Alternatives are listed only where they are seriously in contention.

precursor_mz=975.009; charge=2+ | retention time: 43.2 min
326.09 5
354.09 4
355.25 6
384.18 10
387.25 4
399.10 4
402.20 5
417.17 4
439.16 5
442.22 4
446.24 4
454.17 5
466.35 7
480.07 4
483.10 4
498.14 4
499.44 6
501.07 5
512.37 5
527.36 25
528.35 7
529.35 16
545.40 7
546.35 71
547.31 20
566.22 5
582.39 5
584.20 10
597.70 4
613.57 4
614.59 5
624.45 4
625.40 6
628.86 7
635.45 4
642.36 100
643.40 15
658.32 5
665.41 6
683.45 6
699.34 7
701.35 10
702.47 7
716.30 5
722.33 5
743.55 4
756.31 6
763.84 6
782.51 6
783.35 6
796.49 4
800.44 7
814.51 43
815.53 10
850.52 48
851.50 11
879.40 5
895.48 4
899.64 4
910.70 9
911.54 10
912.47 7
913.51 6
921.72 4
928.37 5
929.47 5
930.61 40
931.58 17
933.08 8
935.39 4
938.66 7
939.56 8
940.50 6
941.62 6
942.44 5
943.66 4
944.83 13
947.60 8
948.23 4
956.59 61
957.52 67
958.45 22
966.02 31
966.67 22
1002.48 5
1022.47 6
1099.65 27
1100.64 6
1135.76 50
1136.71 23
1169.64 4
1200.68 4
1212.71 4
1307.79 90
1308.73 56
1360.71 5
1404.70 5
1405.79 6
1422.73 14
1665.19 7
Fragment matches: 446.24 y4, 499.44 a4, 527.36 b4, 528.35 b4+i, 624.45 b5-H2O, 625.40 b5-NH3, 642.36 b5, 643.40 b5+i, 796.49 b7-H2O, 814.51 b7, 815.53 b7+i, 850.52 y7, 851.50 y7+i, 947.60 y8-H2O, 956.59 a9, 966.02 p-H2O^2, 1099.65 b10, 1100.64 b10+i, 1135.76 y10, 1136.71 y10+i, 1212.71 b11, 1307.79 y12, 1308.73 y12+i, 1404.70 y13-H2O, 1405.79 y13-NH3, 1422.73 y13
Assignment: KRLEN[Deamidated]GDLGDLYQVATR, 0.98
Molecular formula: C83H137N25O29 | Calculated mass: 1948.0014 Da | Share of listed intensity explained: 51% | Cleavages seen: 6 of 16 | Order not shown by the fragments: K1-E4, G6-D7, L8-D10, Y12-Q13, V14-R17

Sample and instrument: Sample: Cutibacterium granulosum DSM 20700. Digestion protease: trypsin. Setup: Orbitrap Fusion Lumos, CID. Fragment m/z values are accurate only to about 0.5.